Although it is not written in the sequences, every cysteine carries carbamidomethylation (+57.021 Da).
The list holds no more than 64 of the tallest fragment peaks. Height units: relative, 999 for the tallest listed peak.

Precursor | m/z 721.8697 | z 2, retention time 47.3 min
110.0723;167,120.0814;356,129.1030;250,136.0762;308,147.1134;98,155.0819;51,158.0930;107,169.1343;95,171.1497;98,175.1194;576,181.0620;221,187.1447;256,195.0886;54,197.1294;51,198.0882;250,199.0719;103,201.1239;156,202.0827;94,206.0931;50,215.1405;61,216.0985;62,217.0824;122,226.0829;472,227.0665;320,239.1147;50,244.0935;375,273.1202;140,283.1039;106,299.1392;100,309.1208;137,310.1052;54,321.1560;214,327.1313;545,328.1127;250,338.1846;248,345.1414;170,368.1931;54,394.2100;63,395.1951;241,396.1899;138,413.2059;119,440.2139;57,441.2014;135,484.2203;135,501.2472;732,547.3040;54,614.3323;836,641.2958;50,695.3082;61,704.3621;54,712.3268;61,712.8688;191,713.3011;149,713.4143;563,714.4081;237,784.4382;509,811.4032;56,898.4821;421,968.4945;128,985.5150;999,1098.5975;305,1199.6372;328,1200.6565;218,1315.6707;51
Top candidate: QDTLSNAVIYYR [almost certain]
Modifications: none
Molecular formula: C64H99N17O21
Share of listed intensity explained: 70%
Bond coverage: 9 of 11
From protein: Kelch repeat and BTB domain-containing protein 4 (KBTBD4, Q9NVX7)
Position in protein: 357-368
Taxon: Homo sapiens
Observed mass: 1441.725 Da
Peak identities: {"136.08": "immonium Y", "158.09": "y1-NH3", "175.12": "y1", "187.14": "int. TL-CO", "197.13": "int. TL-H2O", "199.07": "int. DT-H2O", "201.12": "int. LS", "202.08": "int. SN", "215.14": "int. TL", "216.10": "a2", "217.08": "int. DT", "226.08": "b2-H2O", "227.07": "b2-NH3", "244.09": "b2", "273.12": "int. SNA", "321.16": "y2-NH3", "327.13": "b3-H2O", "328.11": "b3-NH3", "338.18": "y2", "345.14": "b3", "440.21": "b4-H2O", "441.20": "b4-NH3", "484.22": "y3-NH3", "501.25": "y3", "614.33": "y4", "641.30": "b6-H2O", "712.33": "b7-H2O", "712.87": "parent-H2O++", "784.44": "y6", "811.40": "b8-H2O", "898.48": "y7", "968.49": "y8-NH3", "985.52": "y8", "1098.60": "y9", "1199.64": "y10"}

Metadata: Taxonomy: Homo sapiens. Fragmentation was done with HCD.